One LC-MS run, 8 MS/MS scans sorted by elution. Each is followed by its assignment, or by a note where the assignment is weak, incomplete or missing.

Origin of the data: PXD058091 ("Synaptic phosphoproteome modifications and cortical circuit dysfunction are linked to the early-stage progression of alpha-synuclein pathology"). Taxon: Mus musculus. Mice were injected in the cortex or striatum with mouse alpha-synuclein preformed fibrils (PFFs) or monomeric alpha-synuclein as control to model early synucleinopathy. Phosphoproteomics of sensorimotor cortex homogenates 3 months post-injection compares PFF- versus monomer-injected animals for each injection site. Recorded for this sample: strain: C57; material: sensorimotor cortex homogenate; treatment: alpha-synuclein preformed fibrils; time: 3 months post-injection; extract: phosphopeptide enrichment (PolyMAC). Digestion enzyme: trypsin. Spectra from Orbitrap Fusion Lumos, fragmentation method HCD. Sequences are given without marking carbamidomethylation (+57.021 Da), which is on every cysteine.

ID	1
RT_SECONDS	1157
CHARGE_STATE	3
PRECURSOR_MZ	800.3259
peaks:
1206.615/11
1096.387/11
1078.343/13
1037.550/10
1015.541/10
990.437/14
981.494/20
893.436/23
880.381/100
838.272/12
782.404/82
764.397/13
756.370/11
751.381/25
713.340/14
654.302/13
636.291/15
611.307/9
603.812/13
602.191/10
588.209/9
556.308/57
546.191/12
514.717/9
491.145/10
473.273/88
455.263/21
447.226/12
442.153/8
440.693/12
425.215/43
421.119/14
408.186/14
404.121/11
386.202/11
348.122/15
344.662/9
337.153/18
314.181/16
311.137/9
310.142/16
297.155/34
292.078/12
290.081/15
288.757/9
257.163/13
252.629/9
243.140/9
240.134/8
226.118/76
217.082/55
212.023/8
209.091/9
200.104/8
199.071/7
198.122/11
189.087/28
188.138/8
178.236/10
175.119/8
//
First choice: SEMCENSEQPQAQPET[Phospho]PTQK, probability 90%
Monoisotopic mass: 2397.9454 Da
Explained intensity: 67%
Annotated peaks: a2 at 189.087, internal-QP-CO at 198.122, b2-H2O at 199.071, internal-QA at 200.104, b2 at 217.082, internal-QP at 226.118, y2-H2O at 257.163, internal-CE at 290.081, internal-MC at 292.078, internal-PQA at 297.155, b3 at 348.122, internal-CEN at 404.121, internal-EMC at 421.119, internal-QPQA at 425.215, y7^2 at 440.693, y4-H2O at 455.263, y4 at 473.273, y5-H3PO4 at 556.308, y11-H3PO4^2 at 603.812, y7-H3PO4 at 782.404, b7 at 838.272, y7 at 880.381, y9-H3PO4 at 981.494, y8-H2O at 990.437, b9-NH3 at 1078.343, y11-H3PO4 at 1206.615

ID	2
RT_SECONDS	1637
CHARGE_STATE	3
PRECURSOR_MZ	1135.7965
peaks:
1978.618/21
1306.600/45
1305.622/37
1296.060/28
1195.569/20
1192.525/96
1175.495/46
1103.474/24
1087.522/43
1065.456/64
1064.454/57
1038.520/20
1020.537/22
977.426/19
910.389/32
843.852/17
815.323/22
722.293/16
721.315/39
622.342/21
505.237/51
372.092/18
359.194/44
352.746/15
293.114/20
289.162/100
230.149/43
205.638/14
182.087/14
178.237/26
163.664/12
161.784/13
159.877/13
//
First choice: TKEYVS[Phospho]NDATQS[Phospho]DDEEKLQSQQTDTDGGR, probability 40%; alternatively TKEYVS[Phospho]NDAT[Phospho]QSDDEEKLQSQQTDTDGGR, probability 25%; alternatively TKEYVSNDAT[Phospho]QS[Phospho]DDEEKLQSQQTDTDGGR, probability 10%; alternatively TKEY[Phospho]VS[Phospho]NDATQSDDEEKLQSQQTDTDGGR, probability 10%; alternatively another sequence or form, probability 15%
Annotated peaks (first sequence): b2 at 230.149, y3 at 289.162, internal-EY at 293.114, b3 at 359.194, y5 at 505.237, y7 at 721.315, y9 at 977.426, y10 at 1064.454, y10 M+1 at 1065.456, y11-NH3 at 1175.495, y11 at 1192.525, y12 at 1305.622

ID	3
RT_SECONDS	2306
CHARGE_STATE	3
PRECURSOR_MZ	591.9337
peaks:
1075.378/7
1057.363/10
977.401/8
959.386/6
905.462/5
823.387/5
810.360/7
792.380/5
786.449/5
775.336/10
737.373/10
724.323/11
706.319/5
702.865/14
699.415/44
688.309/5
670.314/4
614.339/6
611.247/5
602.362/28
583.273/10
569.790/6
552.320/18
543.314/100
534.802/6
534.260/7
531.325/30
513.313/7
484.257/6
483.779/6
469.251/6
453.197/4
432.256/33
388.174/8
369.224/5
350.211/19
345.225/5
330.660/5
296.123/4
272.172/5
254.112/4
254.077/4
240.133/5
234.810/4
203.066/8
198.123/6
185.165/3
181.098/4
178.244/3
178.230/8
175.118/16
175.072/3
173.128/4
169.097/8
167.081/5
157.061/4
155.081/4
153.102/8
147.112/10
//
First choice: DSS[Phospho]PSRDYSPAVSGLR, probability 98%
Monoisotopic mass: 1772.7731 Da
Explained intensity: 43%
Annotated peaks: internal-PA at 169.097, a2 at 175.072, y1 at 175.118, b2 at 203.066, y3 at 345.225, y7^2 at 350.211, y4 at 432.256, y5-H2O at 513.313, y5 at 531.325, y6 at 602.362, y7 at 699.415, y13^2 at 702.865, internal-PSRDYS at 706.319, y14-H3PO4^2 at 737.373, y8 at 786.449, b9-H3PO4 at 977.401, b9-H2O at 1057.363, b9 at 1075.378

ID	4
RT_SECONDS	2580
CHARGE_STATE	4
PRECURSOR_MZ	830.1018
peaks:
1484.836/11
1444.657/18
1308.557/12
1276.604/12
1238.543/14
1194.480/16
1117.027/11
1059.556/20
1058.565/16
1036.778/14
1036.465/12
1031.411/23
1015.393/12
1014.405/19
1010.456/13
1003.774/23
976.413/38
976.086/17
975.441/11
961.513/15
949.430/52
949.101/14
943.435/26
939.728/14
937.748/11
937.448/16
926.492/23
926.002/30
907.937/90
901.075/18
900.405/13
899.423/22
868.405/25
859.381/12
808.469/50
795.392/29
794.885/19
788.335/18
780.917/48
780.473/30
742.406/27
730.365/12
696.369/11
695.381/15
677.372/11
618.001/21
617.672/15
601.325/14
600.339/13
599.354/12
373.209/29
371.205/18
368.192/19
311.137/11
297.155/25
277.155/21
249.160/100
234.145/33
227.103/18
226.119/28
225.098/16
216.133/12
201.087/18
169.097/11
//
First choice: LYQDTRGS[Phospho]YGS[Phospho]DPEEEEYRQQLAAHSK, probability 20%; alternatively LYQDT[Phospho]RGS[Phospho]YGSDPEEEEYRQQLAAHSK, probability 15%; alternatively LYQDTRGS[Phospho]Y[Phospho]GSDPEEEEYRQQLAAHSK, probability 15%; alternatively LYQDT[Phospho]RGSYGS[Phospho]DPEEEEYRQQLAAHSK, probability 10%; alternatively another sequence or form, probability 40%
Annotated peaks (first sequence): y2-H2O at 216.133, y2 at 234.145, a2 at 249.160, b2 at 277.155, y3 at 371.205, y10^2 at 601.325, y12^2 at 730.365, y13^2 at 794.885, y13^2 M+1 at 795.392, y15-NH3^2 at 899.423, y15^2 at 907.937, y25^3 at 1014.405

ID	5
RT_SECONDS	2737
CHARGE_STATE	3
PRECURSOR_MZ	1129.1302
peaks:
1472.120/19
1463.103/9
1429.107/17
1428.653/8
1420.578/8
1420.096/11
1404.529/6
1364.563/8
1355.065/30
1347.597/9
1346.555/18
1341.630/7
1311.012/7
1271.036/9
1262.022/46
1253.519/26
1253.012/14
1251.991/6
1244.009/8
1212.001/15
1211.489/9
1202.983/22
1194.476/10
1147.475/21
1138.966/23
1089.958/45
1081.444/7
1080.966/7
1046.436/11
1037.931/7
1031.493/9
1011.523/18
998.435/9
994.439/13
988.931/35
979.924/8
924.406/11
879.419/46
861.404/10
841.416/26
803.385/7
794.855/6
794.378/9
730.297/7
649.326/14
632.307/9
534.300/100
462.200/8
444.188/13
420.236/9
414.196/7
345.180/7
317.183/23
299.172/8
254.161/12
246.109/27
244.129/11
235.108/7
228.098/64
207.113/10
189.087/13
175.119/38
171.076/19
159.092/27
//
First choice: STGVSFWTQDSDENEQERQS[Phospho]DTEDGSSKR, probability 99%
Monoisotopic mass: 3384.3652 Da
Explained intensity: 67%
Annotated peaks: immonium W at 159.092, b2-H2O at 171.076, y1 at 175.119, b2 at 189.087, internal-SF-CO at 207.113, b3-H2O at 228.098, internal-SF at 235.108, internal-GVS at 244.129, b3 at 246.109, a4 at 317.183, b4 at 345.180, b5-H2O at 414.196, y5 at 534.300, y6-NH3 at 632.307, y6 at 649.326, y8-H2O at 861.404, y8 at 879.419, y16-H3PO4^2 at 924.406, y17-H3PO4^2 at 988.931, y9 at 994.439, y17^2 at 1037.931, y18-H3PO4^2 at 1046.436, y19-H3PO4^2 at 1089.958, y19^2 at 1138.966, b20-H3PO4^2 at 1147.475, y21-H3PO4^2 at 1211.489, y21-H3PO4^2 M+1 at 1212.001, y21-NH3^2 at 1251.991, y22-H3PO4^2 at 1262.022, y22^2 at 1311.012, y23-H3PO4^2 at 1355.065, y25-H3PO4^2 at 1472.120

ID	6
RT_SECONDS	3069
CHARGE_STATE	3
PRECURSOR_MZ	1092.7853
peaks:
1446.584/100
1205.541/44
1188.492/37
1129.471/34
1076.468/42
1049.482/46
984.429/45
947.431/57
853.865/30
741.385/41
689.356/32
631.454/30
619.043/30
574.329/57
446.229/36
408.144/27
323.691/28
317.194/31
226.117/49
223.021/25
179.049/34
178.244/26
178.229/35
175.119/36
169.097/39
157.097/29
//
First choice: GATPAEDDEDKDIDLFGS[Phospho]DEEEEDKEAAR, probability 80%; alternatively GAT[Phospho]PAEDDEDKDIDLFGSDEEEEDKEAAR, probability 10%
Annotated peaks (first sequence): internal-PA at 169.097, y1 at 175.119, y3 at 317.194, y4 at 446.229, y5 at 574.329, y6 at 689.356, y15-H3PO4^2 at 853.865, y8 at 947.431, y9 at 1076.468, b11 at 1129.471, y10-NH3 at 1188.492, y10 at 1205.541, y13-H3PO4 at 1446.584

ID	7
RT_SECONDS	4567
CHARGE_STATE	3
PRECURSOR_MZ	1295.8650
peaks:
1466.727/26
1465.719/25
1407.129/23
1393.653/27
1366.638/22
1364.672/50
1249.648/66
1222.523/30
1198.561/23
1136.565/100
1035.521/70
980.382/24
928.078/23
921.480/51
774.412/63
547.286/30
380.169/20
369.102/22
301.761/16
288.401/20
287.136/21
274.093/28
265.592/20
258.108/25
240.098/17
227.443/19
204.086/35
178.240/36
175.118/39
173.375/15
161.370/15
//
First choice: EQTGQMADHLEGLS[Phospho]S[Phospho]DDEETSTDITNFNLEKDR, probability 20%; alternatively EQTGQMADHLEGLSS[Phospho]DDEETS[Phospho]TDITNFNLEKDR, probability 10%; alternatively EQTGQMADHLEGLS[Phospho]SDDEETS[Phospho]TDITNFNLEKDR, probability 10%; alternatively EQT[Phospho]GQMADHLEGLSS[Phospho]DDEETSTDITNFNLEKDR, probability 10%; alternatively another sequence or form, probability 50%
Annotated peaks (first sequence): y1 at 175.118, b2-H2O at 240.098, b2 at 258.108, internal-QTG at 287.136, y4 at 547.286, y6 at 774.412, y7 at 921.480, b9-H2O at 980.382, y8 at 1035.521, y9 at 1136.565, b11-H2O at 1222.523, y10 at 1249.648, y11 at 1364.672, y12 at 1465.719, y12 M+1 at 1466.727

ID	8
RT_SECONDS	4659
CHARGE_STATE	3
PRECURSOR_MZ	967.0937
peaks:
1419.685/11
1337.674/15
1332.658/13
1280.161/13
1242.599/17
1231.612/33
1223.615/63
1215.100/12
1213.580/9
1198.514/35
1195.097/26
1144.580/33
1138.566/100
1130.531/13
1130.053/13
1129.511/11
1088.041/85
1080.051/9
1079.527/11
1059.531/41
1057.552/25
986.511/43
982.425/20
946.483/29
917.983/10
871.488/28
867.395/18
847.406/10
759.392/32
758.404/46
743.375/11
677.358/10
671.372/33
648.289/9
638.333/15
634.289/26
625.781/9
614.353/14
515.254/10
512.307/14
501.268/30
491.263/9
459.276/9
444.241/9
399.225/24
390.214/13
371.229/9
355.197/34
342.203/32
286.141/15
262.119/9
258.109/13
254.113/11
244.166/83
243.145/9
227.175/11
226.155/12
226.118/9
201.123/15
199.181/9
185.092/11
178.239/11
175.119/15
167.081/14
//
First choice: KNFTFNDDFS[Phospho]PSSTSSADLSGLGAEPK, probability 98%
Monoisotopic mass: 2898.2597 Da
Explained intensity: 48%
Annotated peaks: internal-PS-H2O at 167.081, internal-PS at 185.092, internal-LS at 201.123, b2-NH3 at 226.118, y2-H2O at 226.155, b2 at 243.145, y2 at 244.166, internal-GAE at 258.109, internal-NF at 262.119, y3-H2O at 355.197, internal-LSGL at 371.229, b3 at 390.214, y4 at 444.241, b4 at 491.263, y5 at 501.268, y6 at 614.353, b5 at 638.333, b11-H3PO4^2 at 648.289, y7 at 671.372, y8 at 758.404, b7 at 867.395, y9 at 871.488, b8 at 982.425, y10 at 986.511, y11 at 1057.552, b9 at 1129.511, y12 at 1144.580, b10-H3PO4 at 1198.514, y13 at 1231.612, y14 at 1332.658, y15 at 1419.685